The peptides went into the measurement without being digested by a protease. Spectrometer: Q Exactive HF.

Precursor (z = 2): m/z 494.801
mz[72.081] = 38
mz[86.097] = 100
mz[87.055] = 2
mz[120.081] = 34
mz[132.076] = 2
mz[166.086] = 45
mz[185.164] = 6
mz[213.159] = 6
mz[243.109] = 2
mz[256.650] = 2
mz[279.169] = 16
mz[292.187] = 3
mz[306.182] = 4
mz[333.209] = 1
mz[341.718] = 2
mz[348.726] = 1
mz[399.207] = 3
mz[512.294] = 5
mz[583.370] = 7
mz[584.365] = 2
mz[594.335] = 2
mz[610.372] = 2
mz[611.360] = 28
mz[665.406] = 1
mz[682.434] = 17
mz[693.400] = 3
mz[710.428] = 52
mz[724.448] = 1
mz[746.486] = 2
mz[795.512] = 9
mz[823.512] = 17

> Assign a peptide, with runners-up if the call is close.
NQRLVVLF
Estimated confidence: 99%

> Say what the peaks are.
72.081,imm V
86.097,imm L/I
87.055,a1+
120.081,imm F
166.086,y1+
185.164,internal LV-CO
213.159,internal LV
243.109,b2+
256.650,b4++
279.169,y2+
306.182,b5++
399.207,b3+
512.294,b4+
594.335,b5-NH3+
611.360,b5+
682.434,a6+
693.400,b6-NH3+
710.428,b6+
746.486,y6+
795.512,a7+
823.512,b7+

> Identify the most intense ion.
mz=86.097; ion=imm L/I; description=the immonium ion of leucine or isoleucine

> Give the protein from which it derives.
Mediator of RNA polymerase II transcription subunit 12 (MED12, Q93074), residues 751 to 758.

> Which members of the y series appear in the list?
y1, y2 and y6.